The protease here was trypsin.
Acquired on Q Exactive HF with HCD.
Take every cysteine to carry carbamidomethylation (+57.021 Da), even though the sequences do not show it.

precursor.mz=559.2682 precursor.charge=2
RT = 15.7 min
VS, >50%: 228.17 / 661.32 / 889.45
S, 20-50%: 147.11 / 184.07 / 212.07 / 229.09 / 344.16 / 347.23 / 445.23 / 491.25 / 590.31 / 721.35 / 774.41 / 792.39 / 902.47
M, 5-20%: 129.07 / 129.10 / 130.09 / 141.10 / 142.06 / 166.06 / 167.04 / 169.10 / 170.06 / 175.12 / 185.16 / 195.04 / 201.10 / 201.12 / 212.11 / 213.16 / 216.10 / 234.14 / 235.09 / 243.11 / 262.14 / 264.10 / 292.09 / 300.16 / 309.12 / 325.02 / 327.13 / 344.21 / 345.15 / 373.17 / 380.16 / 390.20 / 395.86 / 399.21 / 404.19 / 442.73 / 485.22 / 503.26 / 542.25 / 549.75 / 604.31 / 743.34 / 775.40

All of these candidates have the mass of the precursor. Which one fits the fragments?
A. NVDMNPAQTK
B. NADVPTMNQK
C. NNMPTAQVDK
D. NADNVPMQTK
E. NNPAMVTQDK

E, NNPAMVTQDK.

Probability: 0.99
Interpreted peaks: 129.10 [y1-18], 130.09 [y1-17], 141.10 [int. PA-28], 147.11 [y1], 169.10 [int. PA], 201.10 [a2], 212.07 [b2-17], 229.09 [b2], 262.14 [y2], 309.12 [b3-17], 373.17 [y3-17], 380.16 [b4-17], 390.20 [y3], 399.21 [int. PAMV], 445.23 [y8^2], 491.25 [y4], 590.31 [y5], 721.35 [y6], 792.39 [y7], 889.45 [y8]